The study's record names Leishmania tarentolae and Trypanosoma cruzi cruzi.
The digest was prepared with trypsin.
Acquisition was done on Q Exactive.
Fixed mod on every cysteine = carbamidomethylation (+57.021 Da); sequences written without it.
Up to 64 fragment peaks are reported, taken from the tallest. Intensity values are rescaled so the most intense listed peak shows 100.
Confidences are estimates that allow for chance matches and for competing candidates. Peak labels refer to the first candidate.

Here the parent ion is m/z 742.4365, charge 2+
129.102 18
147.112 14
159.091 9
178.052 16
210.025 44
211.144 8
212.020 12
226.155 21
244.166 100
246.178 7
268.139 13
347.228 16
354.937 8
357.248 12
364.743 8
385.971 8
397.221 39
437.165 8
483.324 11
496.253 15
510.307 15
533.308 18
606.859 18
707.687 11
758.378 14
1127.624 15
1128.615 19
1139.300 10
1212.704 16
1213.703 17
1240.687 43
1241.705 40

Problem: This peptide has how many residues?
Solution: 13 amino acid residues.

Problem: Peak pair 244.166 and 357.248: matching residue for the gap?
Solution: A difference of 113.082 is observed; it matches leucine or isoleucine (L/I), residue mass 113.084.

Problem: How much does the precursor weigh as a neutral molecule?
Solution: 1482.858 Da [(m/z − 1.00728) × 2].

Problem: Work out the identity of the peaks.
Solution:
ion	m/z
y1	147.112
y2	244.166
y3	357.248
b2	268.139
b4	496.253
b6	758.378
b10	1127.624
b11	1240.687
y1-H2O	129.102
y2-H2O	226.155
a11	1212.704
a11 M+1	1213.703

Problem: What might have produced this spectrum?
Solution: {"(pyro)-QRLDYVKAGLLPK": 0.99}

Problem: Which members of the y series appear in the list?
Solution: y1, y2 and y3.

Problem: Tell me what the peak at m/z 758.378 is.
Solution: The annotation at m/z 758.378 is b6, which stands for the first 6 residues (QRLDYV), charge 1+.